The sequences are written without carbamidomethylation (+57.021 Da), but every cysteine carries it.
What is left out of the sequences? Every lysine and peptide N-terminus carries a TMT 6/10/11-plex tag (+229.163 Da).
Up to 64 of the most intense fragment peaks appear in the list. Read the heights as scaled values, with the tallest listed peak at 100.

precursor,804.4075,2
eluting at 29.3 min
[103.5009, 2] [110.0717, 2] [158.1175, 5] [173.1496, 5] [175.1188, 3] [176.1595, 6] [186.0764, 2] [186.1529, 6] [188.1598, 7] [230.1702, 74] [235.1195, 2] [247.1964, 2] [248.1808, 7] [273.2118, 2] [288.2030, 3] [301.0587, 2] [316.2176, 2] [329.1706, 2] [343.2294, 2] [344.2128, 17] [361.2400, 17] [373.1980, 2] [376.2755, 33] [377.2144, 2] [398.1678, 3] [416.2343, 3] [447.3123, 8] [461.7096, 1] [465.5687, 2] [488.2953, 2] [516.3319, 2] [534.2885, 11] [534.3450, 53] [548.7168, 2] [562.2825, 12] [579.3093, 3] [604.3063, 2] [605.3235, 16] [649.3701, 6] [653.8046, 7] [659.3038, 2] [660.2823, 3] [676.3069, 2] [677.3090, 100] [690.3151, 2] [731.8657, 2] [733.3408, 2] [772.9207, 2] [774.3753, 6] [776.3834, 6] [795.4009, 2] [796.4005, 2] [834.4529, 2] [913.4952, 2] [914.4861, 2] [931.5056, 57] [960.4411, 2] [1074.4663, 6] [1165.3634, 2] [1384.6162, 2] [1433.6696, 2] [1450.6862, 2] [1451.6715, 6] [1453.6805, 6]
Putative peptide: NW[+31.9898]DPGQDSAK, probability 90%
Modifications: dioxidation on W2; Elemental formula: C63[13C]8H108N16[15N]2O24; Matched intensity: 71%; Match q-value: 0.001; Organism: Mus musculus; Precursor neutral mass: 1606.800 Da
Assigned peaks: 230.1702: cleaved tag; 316.2176: a1+; 344.2128: b1+; 376.2755: y1+; 398.1678: DPGQ internal; 447.3123: y2+; 516.3319: y3-H2O+; 534.2885: a2+; 534.3450: y3+; 562.2825: b2+; 649.3701: y4+; 659.3038: b3-H2O+; 660.2823: b3-NH3+; 677.3090: b3+; 795.4009: precursor-H2O++; 834.4529: y6+; 913.4952: y7-H2O+; 914.4861: y7-NH3+; 931.5056: y7+; 1074.4663: b7+

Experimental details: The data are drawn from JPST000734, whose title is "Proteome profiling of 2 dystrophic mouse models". In terms of species, the sample is from Mus musculus. Sample conditions: strain: C57BL/6 background; material: tibialis anterior muscle; health: mixed: healthy and Duchenne muscular dystrophy models; time: 80 weeks of age; multiplexed genotypes: wild type, mdx, mdx52 (3 mice each); fraction: IEF fraction 25. Proteolysis: trypsin. The measurements used Q Exactive as the mass spectrometer and HCD for fragmentation.